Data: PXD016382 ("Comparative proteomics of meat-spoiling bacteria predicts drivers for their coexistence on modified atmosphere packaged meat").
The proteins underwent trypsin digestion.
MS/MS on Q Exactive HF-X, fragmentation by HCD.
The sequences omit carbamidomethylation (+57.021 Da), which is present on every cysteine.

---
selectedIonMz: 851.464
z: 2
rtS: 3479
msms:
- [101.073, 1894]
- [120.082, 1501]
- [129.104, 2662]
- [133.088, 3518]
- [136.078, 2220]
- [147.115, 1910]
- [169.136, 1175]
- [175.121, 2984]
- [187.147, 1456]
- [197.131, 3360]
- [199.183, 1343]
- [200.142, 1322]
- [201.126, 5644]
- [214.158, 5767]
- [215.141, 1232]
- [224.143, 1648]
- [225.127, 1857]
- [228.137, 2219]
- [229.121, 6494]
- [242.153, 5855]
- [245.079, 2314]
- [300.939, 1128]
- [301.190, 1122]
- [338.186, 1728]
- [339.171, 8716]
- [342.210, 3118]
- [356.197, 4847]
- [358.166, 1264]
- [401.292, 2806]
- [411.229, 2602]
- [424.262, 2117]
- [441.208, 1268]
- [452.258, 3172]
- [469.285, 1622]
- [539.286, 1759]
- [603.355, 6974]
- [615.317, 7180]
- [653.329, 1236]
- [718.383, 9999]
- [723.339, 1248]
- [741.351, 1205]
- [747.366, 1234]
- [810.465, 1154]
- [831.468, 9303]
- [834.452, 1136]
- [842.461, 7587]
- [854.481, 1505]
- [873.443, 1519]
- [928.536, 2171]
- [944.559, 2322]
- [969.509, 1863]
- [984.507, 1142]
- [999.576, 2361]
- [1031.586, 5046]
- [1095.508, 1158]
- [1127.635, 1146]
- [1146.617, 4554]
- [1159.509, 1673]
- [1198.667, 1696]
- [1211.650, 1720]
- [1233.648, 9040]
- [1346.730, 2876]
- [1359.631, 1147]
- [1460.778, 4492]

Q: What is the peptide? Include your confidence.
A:
1) QLNLSDSIIN[+0.9840]SDLLR	0.99

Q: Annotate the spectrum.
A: 718.383: y6; 831.468: y7; 1233.648: y11; 339.171: b3-NH3; 842.461: precursor-H2O^2; 603.355: y5; 229.121: internal IN[+0.9840]; 242.153: b2; 214.158: a2; 201.126: internal LS; 1031.586: y9; 356.197: b3; 1146.617: y10; 1460.778: y13; 452.258: b4-NH3; 175.121: y1; 1346.730: y12; 401.292: y3; 944.559: y8; 228.137: internal LN; 101.073: a1; 225.127: b2-NH3; 539.286: b5-NH3; 338.186: b3-H2O; 224.143: b2-H2O; 469.285: b4; 200.142: internal LN-CO; 653.329: b6-H2O; 741.351: b7-NH3

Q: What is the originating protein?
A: Alkaline phosphatase (CKN69_12880, A0A2R8A1R6, Carnobacterium divergens), residues 624 to 638; the same sequence is also encoded elsewhere (other genes: 2).

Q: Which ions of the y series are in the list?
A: y1, y3, y5, y6, y7, y8, y9, y10, y11, y12 and y13.